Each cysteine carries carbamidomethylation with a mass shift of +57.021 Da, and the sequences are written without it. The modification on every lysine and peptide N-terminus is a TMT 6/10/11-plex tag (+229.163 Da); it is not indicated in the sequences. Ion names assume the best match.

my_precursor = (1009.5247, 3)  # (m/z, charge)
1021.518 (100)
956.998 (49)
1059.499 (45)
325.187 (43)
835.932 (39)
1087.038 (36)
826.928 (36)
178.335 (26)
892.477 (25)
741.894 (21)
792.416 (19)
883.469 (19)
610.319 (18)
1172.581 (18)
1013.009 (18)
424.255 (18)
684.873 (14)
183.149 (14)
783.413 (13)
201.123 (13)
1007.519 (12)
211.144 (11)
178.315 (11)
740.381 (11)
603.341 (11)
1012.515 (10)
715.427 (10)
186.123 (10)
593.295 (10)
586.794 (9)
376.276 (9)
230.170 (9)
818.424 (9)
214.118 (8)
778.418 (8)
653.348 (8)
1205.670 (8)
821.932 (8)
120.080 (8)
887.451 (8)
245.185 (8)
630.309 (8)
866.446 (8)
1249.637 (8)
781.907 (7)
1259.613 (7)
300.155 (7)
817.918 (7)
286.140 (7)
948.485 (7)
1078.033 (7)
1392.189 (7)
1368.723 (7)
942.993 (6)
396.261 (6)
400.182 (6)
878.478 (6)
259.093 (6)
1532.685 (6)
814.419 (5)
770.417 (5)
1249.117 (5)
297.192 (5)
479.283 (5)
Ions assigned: immonium F = 120.080, internal PL-CO = 183.149, internal NV-CO = 186.123, internal SI = 201.123, internal PL = 211.144, internal NV = 214.118, whole tag = 230.170, y2 = 245.185, internal EE = 259.093, internal VAD = 286.140, internal ADL = 300.155, internal PLN = 325.187, internal NVAD = 400.182, internal PLNV = 424.255, b6++ = 479.283, b8++ = 603.341, internal PLNVAD = 610.319, b9++ = 684.873, b4 = 715.427, b10++ = 741.894, b11-H2O++ = 783.413, b11++ = 792.416, b12-H2O++ = 826.928, b12++ = 835.932, b13-H2O++ = 883.469, b13++ = 892.477, b14-NH3++ = 948.485, b14++ = 956.998, b15-H2O++ = 1012.515, b15-NH3++ = 1013.009, b15++ = 1021.518, b16-H2O++ = 1078.033, b16++ = 1087.038, b8 = 1205.670, b19++ = 1249.117
Candidate: TLRDIETFYNTSIEEMPLNVADLI - very high, 99%
Chemical formula: C132[13C]4H217N30[15N]O44S; Matched intensity: 69%; Bonds covered: 13 of 23; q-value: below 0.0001; Species: Homo sapiens

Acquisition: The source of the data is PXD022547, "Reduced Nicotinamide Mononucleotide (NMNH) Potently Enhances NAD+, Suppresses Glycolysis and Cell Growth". The sample material stems from Homo sapiens. Experimental condition: material: cultured cells. The peptides come from proteins digested with trypsin. Fragmentation: HCD; instrument: Orbitrap Fusion Lumos.